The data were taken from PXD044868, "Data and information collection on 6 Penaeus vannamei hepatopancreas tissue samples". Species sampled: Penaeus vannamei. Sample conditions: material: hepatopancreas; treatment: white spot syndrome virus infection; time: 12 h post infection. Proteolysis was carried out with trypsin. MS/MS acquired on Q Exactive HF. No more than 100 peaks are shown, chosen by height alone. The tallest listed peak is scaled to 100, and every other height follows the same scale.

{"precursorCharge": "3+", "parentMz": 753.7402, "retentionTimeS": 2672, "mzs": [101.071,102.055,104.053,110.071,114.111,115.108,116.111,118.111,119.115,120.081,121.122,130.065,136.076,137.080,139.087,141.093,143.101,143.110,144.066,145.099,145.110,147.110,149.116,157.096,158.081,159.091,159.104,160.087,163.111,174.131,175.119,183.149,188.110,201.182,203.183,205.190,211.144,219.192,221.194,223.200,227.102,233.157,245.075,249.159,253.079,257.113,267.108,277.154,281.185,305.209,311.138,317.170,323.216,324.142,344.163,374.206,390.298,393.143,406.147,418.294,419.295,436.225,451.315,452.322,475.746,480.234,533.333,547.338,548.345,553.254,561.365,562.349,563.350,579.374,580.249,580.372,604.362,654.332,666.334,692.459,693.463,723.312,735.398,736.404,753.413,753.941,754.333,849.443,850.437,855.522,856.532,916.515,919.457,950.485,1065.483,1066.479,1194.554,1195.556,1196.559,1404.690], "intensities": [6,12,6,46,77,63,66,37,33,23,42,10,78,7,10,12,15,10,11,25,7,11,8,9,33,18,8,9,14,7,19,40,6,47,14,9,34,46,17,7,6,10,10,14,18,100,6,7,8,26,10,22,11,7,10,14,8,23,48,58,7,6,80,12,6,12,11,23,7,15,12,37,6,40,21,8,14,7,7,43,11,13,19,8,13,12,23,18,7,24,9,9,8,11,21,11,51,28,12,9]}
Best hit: [iTRAQ8plex]-IEGMNTDEPLYLQK[iTRAQ8plex]
Assignment confidence: secure, 99%
Molecular formula: C86[13C]14H163N23[15N]2O31S; Intensity explained: 50%; Bond coverage: 11 of 13; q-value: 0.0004; From protein: DNA replication licensing factor MCM4 (C7M84_001213, A0A3R7PR63); Protein positions: 236-249; Species: Penaeus vannamei; Precursor neutral mass: 2258.199 Da; Residues the ladder does not order: D7-E8, P9-L10
Peak identities: 101.07 Q immonium, 102.06 E immonium, 104.05 M immonium, 114.11 reporter ion, 115.11 reporter ion, 116.11 reporter ion, 118.11 reporter ion, 119.12 reporter ion, 121.12 reporter ion, 136.08 Y immonium, 137.08 Y immonium iso1, 305.21 intact tag, 374.21 internal PLY, 390.30 a(1), 418.29 b(1), 419.30 b(1) iso1, 451.32 y(1), 452.32 y(1) iso1, 533.33 y(6)^2+, 547.34 b(2), 548.35 b(2) iso1, 561.37 y(2)-18, 562.35 y(2)-17, 563.35 y(2)-17 iso1, 579.37 y(2), 580.37 y(2) iso1, 604.36 b(3), 692.46 y(3), 693.46 y(3) iso1, 735.40 b(4), 736.40 b(4) iso1, 849.44 b(5), 855.52 y(4), 856.53 y(4) iso1, 950.49 b(6), 1194.55 b(8), 1195.56 b(8) iso1, 1196.56 b(8) iso2, 1404.69 b(10)